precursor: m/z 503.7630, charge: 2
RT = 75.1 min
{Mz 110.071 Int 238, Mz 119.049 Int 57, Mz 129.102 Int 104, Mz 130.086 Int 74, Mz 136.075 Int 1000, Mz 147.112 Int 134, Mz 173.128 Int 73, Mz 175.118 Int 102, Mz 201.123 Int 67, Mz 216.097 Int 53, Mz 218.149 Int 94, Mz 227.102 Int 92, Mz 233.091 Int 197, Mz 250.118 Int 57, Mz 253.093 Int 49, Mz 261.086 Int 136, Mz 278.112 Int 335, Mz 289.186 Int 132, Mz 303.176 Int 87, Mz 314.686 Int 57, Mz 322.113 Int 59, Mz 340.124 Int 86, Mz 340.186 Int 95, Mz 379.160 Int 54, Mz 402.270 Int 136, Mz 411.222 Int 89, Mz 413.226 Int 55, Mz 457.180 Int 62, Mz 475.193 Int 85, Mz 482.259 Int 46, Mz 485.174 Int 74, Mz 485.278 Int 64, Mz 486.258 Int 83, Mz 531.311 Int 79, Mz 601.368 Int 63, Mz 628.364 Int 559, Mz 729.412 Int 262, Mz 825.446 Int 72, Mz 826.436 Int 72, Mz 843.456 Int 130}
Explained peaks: y1-H2O = 129.102 | y1-NH3 = 130.086 | imm(Y) = 136.075 | y1 = 147.112 | y2-NH3 = 201.123 | int NT = 216.097 | y2 = 218.149 | int PE = 227.102 | a2 = 250.118 | b2-NH3 = 261.086 | b2 = 278.112 | y3 = 289.186 | y6^2+ = 314.686 | int PEL = 340.186 | b3 = 379.160 | y4 = 402.270 | int PELA = 411.222 | y8-H2O^2+ = 413.226 | int PELAA = 482.259 | y5 = 531.311 | y6 = 628.364 | y7 = 729.412 | y8-H2O = 825.446 | y8 = 843.456
Ranked matches: {"YNTPELAAK": "99%"}
Modifications: none
Source protein: Putative N-acetylmannosamine-6-phosphate 2-epimerase (nanE, Q9KR62)
Residues: 193-201
Protein's organism: Vibrio cholerae

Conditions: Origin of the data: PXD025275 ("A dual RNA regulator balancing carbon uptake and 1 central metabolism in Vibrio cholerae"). Species: Vibrio cholerae O1 biovar El Tor str. N16961. Experimental condition: material: cell lysate immunoprecipitate; genotype: wild type with SPA-tagged vcdP over-expression plasmid; treatment: anti-FLAG pull-down; medium: LB; time: mid-log phase. The digesting enzyme was trypsin. Mass spectrometer Q Exactive Plus, fragmentation HCD.